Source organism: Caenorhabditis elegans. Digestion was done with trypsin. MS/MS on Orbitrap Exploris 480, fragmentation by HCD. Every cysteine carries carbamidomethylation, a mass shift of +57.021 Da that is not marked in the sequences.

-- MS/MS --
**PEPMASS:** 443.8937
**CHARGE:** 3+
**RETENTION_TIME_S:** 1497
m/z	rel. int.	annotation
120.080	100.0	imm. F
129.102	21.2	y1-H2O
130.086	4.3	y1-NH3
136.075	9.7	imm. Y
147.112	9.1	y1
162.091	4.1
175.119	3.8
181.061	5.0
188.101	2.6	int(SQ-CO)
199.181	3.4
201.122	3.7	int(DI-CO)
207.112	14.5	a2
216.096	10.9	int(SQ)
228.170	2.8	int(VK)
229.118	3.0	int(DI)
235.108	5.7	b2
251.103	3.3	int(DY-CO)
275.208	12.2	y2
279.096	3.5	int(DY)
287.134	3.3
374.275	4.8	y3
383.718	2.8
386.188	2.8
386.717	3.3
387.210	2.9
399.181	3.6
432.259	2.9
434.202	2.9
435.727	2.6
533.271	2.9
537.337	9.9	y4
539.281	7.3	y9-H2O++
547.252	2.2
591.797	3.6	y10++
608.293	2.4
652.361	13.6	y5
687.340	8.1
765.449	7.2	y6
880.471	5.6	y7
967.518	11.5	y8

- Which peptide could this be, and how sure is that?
  FSQSDIDYVKK - 99%

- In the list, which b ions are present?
  b2.

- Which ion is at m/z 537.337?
  m/z 537.337, ion y4, the last 4 residues (YVKK), charge 1+.

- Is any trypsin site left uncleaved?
  Yes; the enzyme missed 1, after K10.